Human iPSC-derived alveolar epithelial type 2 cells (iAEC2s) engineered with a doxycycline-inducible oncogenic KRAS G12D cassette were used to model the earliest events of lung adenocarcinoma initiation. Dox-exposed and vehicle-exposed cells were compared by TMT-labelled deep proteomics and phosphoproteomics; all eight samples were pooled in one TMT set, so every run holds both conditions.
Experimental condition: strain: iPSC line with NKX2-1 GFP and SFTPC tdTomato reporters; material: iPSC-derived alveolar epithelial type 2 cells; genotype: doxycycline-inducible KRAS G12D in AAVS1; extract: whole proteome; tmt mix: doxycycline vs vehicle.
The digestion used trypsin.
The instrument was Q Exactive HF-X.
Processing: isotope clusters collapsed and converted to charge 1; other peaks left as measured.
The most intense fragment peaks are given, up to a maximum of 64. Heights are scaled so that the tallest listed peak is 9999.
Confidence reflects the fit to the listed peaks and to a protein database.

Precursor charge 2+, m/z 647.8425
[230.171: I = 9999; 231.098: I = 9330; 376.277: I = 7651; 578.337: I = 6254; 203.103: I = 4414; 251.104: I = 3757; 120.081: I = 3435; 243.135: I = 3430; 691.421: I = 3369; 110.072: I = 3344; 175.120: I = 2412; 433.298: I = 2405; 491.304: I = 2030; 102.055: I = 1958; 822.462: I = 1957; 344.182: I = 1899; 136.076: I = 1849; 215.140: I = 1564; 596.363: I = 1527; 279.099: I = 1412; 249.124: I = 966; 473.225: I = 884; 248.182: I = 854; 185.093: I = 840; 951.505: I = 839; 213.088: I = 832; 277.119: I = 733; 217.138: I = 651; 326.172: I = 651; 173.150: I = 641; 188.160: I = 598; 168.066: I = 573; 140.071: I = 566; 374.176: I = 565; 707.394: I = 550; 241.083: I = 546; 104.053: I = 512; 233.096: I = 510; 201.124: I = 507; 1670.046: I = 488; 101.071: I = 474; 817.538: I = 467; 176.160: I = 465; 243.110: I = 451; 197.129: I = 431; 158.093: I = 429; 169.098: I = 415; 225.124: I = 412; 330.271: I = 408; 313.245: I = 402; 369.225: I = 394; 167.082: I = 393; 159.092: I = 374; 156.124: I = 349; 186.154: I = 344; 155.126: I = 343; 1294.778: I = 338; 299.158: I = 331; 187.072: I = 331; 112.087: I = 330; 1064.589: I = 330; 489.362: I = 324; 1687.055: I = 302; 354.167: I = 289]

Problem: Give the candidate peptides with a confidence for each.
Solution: {"TELEMLSDK[TMT6plex]": "almost certain, 99%"}

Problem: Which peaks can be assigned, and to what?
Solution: imm E 102.06; imm M 104.05; internal LS 201.12; a(2) 203.10; b(2)-H2O 213.09; internal EL-CO 215.14; internal EL-H2O 225.12; tag ion 230.17; b(2) 231.10; internal EL 243.14; b(3)-H2O 326.17; b(3) 344.18; internal LEM 374.18; y(1) 376.28; b(4) 473.23; y(2) 491.30; y(3) 578.34; y(4) 691.42; y(5) 822.46; y(6) 951.51; y(7) 1064.59

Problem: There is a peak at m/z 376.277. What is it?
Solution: The peak at m/z 376.277 comes from y(1), that is, the last residue (K), charge 1+.

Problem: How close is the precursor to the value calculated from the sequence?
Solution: Calculation gives m/z 647.8417, hence an error of +1.2 ppm.

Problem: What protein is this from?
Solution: Utrophin (UTRN, P46939), residues 2142 to 2150.